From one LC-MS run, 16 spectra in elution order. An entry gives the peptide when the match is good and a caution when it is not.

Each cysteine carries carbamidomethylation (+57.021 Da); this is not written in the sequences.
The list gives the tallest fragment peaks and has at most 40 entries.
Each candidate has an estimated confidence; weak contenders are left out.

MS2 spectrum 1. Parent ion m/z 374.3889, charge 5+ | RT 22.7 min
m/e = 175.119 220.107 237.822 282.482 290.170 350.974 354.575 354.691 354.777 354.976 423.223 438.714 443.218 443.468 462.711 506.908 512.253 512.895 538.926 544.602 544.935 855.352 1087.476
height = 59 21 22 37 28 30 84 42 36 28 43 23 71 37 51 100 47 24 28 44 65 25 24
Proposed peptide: VHIDRESGEHETFRR - 0.85; else anything else - 0.15
Fragment annotation:
* 506.908 = y12 3+
* 354.575 = y14 5+
* 544.935 = y13 3+ iso1
* 175.119 = y1
* 512.253 = b9 2+
* 544.602 = y13 3+
* 423.223 = y6 2+
* 354.691 = y5 2+
* 282.482 = y6 3+
* 354.777 = y14 5+ iso1
* 290.170 = y4 2+
* 354.976 = y14 5+ iso2
* 438.714 = b8-H2O 2+

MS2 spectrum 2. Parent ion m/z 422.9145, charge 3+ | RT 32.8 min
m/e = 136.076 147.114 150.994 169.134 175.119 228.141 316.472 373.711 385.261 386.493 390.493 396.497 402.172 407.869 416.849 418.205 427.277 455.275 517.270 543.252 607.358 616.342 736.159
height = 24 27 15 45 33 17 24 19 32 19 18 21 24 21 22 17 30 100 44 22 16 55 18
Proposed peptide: RLGQPVVVENR - 0.70; else RIGQPVVVENR - 0.25
These differ only by I and L, which have the same mass.
Fragment annotation (first sequence):
* 455.275 = b4
* 616.342 = y5
* 517.270 = y4
* 175.119 = y1
* 427.277 = a4
* 228.141 = b4 2+
* 418.205 = y3

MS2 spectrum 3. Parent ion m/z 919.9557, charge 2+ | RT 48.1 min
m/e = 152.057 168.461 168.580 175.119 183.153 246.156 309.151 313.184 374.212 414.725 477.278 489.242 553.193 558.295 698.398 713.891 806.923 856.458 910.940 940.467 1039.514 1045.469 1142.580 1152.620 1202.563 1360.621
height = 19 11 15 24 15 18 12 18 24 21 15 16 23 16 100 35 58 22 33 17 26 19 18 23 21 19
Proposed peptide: unidentified

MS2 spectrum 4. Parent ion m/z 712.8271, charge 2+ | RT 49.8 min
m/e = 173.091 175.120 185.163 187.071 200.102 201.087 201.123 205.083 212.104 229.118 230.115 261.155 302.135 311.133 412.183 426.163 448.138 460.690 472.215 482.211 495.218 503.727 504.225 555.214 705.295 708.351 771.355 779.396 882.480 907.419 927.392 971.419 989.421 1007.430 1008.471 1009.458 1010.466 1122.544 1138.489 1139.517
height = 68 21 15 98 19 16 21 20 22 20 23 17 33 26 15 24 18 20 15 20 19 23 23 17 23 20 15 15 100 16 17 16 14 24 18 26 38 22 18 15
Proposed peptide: none found

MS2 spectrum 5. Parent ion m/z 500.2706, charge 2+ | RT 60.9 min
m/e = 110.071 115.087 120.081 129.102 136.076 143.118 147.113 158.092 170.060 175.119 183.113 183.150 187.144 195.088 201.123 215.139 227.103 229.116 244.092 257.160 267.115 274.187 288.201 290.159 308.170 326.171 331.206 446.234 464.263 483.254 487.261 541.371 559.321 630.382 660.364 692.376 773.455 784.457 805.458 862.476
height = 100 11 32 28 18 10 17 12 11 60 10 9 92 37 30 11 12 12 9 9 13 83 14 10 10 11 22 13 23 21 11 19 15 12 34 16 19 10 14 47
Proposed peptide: HGIIDAFAR - 0.85; else anything else - 0.15
Fragment annotation:
* 110.071 = Imm-H
* 175.119 = y1
* 862.476 = y8
* 195.088 = b2
* 120.081 = Imm-F
* 464.263 = y4
* 692.376 = y6
* 805.458 = y7
* 158.092 = y1-NH3
* 308.170 = b3
* 290.159 = b3-H2O

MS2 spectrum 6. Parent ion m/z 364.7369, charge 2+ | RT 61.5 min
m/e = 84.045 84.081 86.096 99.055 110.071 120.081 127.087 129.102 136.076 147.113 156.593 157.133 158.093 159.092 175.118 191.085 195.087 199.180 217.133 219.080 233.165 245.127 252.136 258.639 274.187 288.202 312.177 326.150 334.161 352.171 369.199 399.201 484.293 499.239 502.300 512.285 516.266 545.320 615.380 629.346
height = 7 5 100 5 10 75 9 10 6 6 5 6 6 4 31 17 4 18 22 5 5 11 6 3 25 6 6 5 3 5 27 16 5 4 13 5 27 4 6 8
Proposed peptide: no confident match

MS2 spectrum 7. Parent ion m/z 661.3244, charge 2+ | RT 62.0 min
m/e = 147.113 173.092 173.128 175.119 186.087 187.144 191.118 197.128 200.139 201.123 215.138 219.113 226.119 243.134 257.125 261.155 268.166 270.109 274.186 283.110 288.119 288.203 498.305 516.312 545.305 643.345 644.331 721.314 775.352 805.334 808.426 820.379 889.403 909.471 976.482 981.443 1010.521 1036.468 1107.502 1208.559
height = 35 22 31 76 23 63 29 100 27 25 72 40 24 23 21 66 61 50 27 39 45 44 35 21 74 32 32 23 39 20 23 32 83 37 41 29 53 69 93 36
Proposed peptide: ITAFNDDGAERI - 0.98
Fragment annotation:
* 197.128 = b2-H2O
* 1107.502 = y10
* 889.403 = y8
* 545.305 = y5
* 215.138 = b2
* 1036.468 = y9
* 187.144 = a2
* 268.166 = b3-H2O
* 288.203 = y2
* 219.113 = int AF
* 775.352 = y7
* 1208.559 = y11
* 191.118 = int AF-CO
* 173.092 = int TA

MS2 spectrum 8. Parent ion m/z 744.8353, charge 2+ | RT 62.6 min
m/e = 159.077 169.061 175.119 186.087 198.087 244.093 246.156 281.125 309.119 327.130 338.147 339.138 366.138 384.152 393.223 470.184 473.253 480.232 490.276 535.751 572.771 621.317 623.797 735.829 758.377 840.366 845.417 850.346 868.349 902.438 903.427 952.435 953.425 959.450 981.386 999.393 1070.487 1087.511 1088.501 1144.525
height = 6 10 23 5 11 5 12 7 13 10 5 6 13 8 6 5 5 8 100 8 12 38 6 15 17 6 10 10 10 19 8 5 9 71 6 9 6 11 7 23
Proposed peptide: no reliable match

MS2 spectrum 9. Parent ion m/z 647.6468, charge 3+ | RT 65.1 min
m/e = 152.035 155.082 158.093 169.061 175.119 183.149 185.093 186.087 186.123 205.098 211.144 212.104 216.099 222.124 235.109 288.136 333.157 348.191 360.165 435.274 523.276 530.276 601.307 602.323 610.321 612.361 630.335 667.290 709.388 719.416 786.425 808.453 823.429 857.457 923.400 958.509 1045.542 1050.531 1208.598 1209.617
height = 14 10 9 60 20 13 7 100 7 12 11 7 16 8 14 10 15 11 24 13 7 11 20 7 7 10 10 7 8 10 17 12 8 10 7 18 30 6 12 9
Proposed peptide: none found

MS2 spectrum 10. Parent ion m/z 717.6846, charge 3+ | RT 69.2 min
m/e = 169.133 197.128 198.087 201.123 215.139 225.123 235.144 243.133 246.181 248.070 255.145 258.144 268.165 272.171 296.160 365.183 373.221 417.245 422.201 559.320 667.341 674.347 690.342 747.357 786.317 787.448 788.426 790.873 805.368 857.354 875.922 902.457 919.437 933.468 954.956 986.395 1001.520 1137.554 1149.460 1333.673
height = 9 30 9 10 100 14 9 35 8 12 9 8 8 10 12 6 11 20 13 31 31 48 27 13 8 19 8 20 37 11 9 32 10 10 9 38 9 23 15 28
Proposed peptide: unidentified

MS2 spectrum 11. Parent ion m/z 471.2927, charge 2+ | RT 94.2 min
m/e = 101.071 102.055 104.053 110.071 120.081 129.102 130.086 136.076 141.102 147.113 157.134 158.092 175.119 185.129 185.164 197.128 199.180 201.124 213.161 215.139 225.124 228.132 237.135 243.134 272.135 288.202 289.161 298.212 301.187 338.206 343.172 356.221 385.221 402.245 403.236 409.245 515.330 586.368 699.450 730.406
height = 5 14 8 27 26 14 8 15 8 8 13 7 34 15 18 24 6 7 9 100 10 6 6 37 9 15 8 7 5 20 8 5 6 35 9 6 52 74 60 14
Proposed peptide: ELLALLNR - 0.95
Fragment annotation:
* 215.139 = a2
* 586.368 = y5
* 699.450 = y6
* 515.330 = y4
* 243.134 = b2
* 402.245 = y3
* 175.119 = y1
* 338.206 = b3-H2O
* 185.129 = int LA
* 102.055 = a1
* 157.134 = int LA-CO
* 225.124 = b2-H2O
* 272.135 = y2-NH3
* 289.161 = y2
* 158.092 = y1-NH3
* 298.212 = int LLA
* 385.221 = y3-NH3
* 409.245 = b4-H2O
* 356.221 = b3

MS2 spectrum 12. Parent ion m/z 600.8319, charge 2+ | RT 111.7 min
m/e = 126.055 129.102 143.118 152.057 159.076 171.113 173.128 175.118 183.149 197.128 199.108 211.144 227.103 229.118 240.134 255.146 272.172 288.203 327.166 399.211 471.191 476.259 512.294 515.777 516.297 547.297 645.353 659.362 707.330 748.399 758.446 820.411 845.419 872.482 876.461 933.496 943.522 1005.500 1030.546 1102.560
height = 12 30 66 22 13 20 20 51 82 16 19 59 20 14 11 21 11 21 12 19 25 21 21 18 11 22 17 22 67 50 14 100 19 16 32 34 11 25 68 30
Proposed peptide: GIPLLCAGFPR - 0.99
Fragment annotation:
* 820.411 = y7
* 183.149 = int IP-CO
* 1030.546 = y9
* 707.330 = y6
* 143.118 = a2
* 211.144 = int IP
* 175.118 = y1
* 933.496 = y8
* 547.297 = y5
* 476.259 = y4
* 255.146 = y2-NH3
* 171.113 = b2
* 515.777 = y9 2+
* 272.172 = y2

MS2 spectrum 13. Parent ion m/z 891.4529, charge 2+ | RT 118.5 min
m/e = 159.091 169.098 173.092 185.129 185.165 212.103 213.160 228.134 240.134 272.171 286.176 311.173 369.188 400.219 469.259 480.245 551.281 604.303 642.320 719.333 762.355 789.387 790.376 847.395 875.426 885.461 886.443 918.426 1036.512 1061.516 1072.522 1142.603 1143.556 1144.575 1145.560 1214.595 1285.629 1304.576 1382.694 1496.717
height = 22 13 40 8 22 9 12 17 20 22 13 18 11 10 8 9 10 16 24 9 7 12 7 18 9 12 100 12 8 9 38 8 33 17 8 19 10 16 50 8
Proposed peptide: NALTPAMTVALTEM[Oxidation]FR - 0.35; else NALTPAM[Oxidation]TVALTEMFR - 0.20; else anything else - 0.45
Same sequence; the site is what is uncertain.
Fragment annotation (first sequence):
* 1382.694 = y12
* 1214.595 = y10
* 1285.629 = y11
* 400.219 = b4
* 551.281 = b6-NH3
* 480.245 = b5-NH3

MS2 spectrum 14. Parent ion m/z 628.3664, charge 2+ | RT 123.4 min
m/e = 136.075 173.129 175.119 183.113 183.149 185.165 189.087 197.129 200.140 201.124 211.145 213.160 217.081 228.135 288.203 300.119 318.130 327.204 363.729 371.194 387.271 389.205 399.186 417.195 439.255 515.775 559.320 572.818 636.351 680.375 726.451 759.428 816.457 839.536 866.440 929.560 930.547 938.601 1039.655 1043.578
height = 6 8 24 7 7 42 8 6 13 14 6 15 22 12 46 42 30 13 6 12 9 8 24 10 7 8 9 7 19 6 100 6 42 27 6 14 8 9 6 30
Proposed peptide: none found
A peptide near this m/z would explain some peaks: VINLGSLGDIVR (2+, m/z 628.37): y1 175.119, b2 213.160, b3 327.204, y3 387.271, y5 559.320, y8 816.457, y10 1043.578

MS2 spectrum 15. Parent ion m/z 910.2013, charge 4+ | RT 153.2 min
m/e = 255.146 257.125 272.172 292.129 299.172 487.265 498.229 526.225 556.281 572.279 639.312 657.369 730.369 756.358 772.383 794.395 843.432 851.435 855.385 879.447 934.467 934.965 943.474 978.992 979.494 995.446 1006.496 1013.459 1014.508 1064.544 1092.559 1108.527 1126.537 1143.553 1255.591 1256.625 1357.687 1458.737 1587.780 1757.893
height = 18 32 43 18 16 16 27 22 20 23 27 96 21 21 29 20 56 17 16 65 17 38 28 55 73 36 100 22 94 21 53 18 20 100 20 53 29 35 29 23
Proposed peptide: no peptide assigned

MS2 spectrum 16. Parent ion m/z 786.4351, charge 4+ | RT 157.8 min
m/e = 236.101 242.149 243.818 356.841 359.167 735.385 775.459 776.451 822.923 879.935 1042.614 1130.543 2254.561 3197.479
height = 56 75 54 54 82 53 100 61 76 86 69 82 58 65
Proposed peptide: ALGAMPFVFAVAAHHPLAAVEGPLTTIEIAK - 0.60; else anything else - 0.40
Fragment annotation:
* 775.459 = y7
* 242.149 = b3
* 1042.614 = y10

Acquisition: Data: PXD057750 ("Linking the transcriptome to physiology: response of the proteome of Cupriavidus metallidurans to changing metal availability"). The sample derives from Cupriavidus metallidurans CH34. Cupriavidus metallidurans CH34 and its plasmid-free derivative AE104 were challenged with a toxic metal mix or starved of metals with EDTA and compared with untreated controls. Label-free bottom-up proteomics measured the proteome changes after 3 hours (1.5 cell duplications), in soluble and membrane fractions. Sample details: medium: Tris-buffered mineral salt medium with sodium gluconate. Digest: trypsin. How were the spectra acquired? On Orbitrap Exploris 480, using HCD.